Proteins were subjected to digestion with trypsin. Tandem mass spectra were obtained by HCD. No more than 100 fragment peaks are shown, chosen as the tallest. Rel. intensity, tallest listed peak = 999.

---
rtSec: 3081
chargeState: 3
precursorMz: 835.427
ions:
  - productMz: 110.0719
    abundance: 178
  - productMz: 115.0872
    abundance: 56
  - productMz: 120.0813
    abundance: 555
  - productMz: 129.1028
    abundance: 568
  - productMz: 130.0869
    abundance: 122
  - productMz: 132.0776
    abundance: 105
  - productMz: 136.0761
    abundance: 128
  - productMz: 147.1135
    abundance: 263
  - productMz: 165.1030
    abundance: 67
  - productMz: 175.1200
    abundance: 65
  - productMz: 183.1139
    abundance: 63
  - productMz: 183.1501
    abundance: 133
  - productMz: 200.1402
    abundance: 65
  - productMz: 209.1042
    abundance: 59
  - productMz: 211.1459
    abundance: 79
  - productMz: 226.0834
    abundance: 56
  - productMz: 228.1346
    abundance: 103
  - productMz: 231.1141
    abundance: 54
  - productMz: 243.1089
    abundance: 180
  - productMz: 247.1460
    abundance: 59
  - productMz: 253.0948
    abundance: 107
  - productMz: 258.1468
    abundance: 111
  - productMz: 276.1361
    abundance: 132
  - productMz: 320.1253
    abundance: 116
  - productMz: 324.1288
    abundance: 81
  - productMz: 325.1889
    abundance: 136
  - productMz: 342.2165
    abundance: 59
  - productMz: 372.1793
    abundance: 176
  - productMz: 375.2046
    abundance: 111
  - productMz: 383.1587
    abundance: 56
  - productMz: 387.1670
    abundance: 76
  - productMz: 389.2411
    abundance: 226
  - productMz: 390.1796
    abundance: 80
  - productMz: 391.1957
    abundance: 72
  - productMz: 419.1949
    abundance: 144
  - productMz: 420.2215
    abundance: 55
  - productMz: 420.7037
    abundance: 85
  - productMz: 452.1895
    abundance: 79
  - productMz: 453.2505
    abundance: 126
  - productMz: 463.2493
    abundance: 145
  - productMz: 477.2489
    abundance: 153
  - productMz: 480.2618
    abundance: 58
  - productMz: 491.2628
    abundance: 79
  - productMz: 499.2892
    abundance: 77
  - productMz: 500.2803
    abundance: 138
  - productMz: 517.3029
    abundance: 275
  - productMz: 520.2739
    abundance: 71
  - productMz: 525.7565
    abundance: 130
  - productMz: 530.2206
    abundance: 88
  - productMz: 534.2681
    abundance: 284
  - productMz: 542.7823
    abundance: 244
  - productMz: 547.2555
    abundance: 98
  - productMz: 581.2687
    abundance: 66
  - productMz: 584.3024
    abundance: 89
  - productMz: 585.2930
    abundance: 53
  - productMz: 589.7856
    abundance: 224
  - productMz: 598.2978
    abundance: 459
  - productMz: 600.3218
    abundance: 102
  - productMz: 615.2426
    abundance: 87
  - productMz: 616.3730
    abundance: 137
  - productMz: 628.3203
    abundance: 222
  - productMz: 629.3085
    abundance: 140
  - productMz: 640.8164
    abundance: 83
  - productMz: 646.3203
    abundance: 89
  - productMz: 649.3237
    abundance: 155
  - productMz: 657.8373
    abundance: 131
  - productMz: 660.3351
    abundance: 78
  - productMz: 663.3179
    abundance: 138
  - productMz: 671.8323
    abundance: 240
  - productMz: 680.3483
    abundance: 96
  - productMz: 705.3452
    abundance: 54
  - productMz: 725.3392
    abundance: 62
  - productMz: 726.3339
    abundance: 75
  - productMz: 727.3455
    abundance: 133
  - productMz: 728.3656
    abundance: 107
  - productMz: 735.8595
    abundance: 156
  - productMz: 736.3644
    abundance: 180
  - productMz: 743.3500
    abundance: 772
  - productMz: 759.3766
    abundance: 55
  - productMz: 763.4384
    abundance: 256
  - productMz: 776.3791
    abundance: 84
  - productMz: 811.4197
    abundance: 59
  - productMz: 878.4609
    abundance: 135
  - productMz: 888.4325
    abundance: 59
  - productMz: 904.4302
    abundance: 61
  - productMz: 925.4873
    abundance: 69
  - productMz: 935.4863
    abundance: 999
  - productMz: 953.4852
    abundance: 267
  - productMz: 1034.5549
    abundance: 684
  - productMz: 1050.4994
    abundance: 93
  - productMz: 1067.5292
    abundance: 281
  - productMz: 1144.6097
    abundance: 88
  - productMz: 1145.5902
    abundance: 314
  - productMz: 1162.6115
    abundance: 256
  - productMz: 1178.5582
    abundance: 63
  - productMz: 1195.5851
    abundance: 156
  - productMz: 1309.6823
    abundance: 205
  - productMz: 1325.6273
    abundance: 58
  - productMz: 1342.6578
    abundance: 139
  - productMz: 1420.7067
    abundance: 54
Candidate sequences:
* KYQAHDPLNQFQVGDFVQLEK (prob. 0.99)
PTMs: none
Elemental formula: C114H170N30O34
Calculated mass: 2503.2496 Da
Bonds covered: 17 of 20
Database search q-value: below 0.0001
Precursor neutral mass: 2503.259 Da
Order not fixed by the main ion series: K1-Q3, L19-E20
What each peak is:
| m/z | ion |
|---|---|
| 110.0719 | H immonium |
| 120.0813 | F immonium |
| 129.1028 | y1-H2O |
| 130.0869 | y1-NH3 |
| 136.0761 | Y immonium |
| 147.1135 | y1 |
| 183.1501 | int(PL-CO) |
| 200.1402 | int(LN-CO) |
| 209.1042 | int(AH) |
| 211.1459 | int(PL) |
| 228.1346 | int(LN) |
| 243.1089 | int(NQ) |
| 247.1460 | int(FV) |
| 253.0948 | int(HD) |
| 258.1468 | y2-H2O |
| 276.1361 | int(QF) |
| 320.1253 | int(GDF) |
| 324.1288 | int(AHD) |
| 325.1889 | int(PLN) |
| 372.1793 | b6++ |
| 375.2046 | int(FQV) |
| 389.2411 | y3 |
| 390.1796 | int(NQF) |
| 419.1949 | int(VGDF) |
| 420.2215 | b3 |
| 420.7037 | b7++ |
| 452.1895 | int(QAHD) |
| 477.2489 | b8++ |
| 491.2628 | b4 |
| 499.2892 | y4-H2O |
| 517.3029 | y4 |
| 525.7565 | b9-NH3++ |
| 534.2681 | b9++ |
| 589.7856 | b10-NH3++ |
| 598.2978 | b10++ |
| 616.3730 | y5 |
| 628.3203 | b5 |
| 663.3179 | b11-NH3++ |
| 671.8323 | b11++ |
| 725.3392 | b6-H2O |
| 727.3455 | b12-NH3++ |
| 735.8595 | b12++ |
| 736.3644 | b12++ isotope |
| 743.3500 | b6 |
| 763.4384 | y6 |
| 878.4609 | y7 |
| 925.4873 | a8 |
| 935.4863 | y8 |
| 953.4852 | b8 |
| 1034.5549 | y9 |
| 1050.4994 | b9-NH3 |
| 1067.5292 | b9 |
| 1144.6097 | y10-H2O |
| 1145.5902 | y10-NH3 |
| 1162.6115 | y10 |
| 1178.5582 | b10-NH3 |
| 1195.5851 | b10 |
| 1309.6823 | y11 |
| 1325.6273 | b11-NH3 |
| 1342.6578 | b11 |
| 1420.7067 | y12-NH3 |